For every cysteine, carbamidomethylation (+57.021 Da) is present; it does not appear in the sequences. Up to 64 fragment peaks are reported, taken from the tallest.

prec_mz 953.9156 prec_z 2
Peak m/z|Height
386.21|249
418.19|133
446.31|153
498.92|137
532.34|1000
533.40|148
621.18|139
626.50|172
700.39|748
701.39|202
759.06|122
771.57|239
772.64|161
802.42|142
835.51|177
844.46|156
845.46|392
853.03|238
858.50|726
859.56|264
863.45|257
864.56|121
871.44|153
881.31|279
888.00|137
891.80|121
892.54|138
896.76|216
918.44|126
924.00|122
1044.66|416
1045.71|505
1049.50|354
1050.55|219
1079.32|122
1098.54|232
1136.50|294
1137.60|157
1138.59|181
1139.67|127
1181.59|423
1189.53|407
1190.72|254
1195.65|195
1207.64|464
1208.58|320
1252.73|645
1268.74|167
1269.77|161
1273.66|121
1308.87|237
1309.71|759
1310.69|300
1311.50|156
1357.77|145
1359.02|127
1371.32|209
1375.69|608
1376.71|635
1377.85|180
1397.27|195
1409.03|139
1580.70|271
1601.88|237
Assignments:
- 532.34: y4
- 700.39: y6 +PA
- 771.57: y7 +A
- 858.50: y8 +S
- 1044.66: y9 +W
- 1181.59: y10 +H
- 1268.74: y11 +S
- 863.45: b7
- 1049.50: b8 +W
- 1136.50: b9 +S
- 1207.64: b10 +A
- 1375.69: b12 +PA
- 418.19: y3-NH3
- 845.46: b7-H2O
- 1189.53: b10-H2O
- 835.51: a7
- 533.40: y4 isotope
- 701.39: y6 isotope
- 859.56: y8 isotope
- 864.56: b7 isotope
- 1050.55: b8 isotope
- 1137.60: b9 isotope
- 1190.72: b10-H2O isotope
- 1208.58: b10 isotope
- 1269.77: y11 isotope
- 1376.71: b12 isotope
Proposed peptide: [+27.9949]-LSCSYSHWSAPAPQCK
Reliability: 0.70
Runners-up: LSCS[+27.9949]YSHWSAPAPQCK (0.10); LS[+27.9949]CSYSHWSAPAPQCK (0.10)
The peaks do not settle the modification site.

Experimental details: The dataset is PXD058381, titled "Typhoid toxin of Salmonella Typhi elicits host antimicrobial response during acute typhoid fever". The sample comes from Homo sapiens. Experimental condition: material: blood plasma, immunodepleted of 14 abundant proteins. Digestion: trypsin. The fragmentation method was CID, and the measurements were made on LTQ Orbitrap Elite. Fragment m/z values are accurate only to about 0.5.